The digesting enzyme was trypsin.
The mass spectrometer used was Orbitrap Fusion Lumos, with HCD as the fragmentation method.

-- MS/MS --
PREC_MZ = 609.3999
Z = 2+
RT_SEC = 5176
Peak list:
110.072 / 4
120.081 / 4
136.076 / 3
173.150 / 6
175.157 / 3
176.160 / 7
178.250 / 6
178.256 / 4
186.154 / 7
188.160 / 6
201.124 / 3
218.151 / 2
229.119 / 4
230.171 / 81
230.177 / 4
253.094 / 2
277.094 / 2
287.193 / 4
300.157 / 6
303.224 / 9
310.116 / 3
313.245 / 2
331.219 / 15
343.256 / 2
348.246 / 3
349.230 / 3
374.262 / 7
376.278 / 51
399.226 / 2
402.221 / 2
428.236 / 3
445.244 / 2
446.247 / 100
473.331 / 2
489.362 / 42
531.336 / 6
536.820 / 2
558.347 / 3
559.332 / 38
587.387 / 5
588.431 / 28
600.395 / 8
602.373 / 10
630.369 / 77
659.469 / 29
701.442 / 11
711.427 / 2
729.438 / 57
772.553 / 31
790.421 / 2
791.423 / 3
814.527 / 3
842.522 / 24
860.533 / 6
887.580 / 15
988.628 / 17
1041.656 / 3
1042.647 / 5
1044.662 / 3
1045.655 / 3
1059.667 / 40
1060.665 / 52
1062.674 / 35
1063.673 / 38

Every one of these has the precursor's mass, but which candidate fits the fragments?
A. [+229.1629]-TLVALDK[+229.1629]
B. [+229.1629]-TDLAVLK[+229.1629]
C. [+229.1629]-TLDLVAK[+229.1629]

Answer B: [+229.1629]-TDLAVLK[+229.1629]. Count the b and y ions that match: 4 for A, 12 for B and 6 for C.

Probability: 90%
Alternatives: [+229.1629]-TDIAVLK[+229.1629] (5%)
Interpreted peaks (top candidate):
int DL-CO: 201.124
int DL: 229.119
cleaved tag: 230.171
int DLA: 300.157
a(1): 303.224
b(1): 331.219
y(1): 376.278
int DLAV: 399.226
b(2)-H2O: 428.236
b(2): 446.247
y(2): 489.362
a(3): 531.336
b(3): 559.332
y(3): 588.431
precursor-H2O++: 600.395
a(4): 602.373
b(4): 630.369
y(4): 659.469
a(5): 701.442
b(5)-H2O: 711.427
b(5): 729.438
y(5): 772.553
a(6): 814.527
b(6): 842.522
y(6): 887.580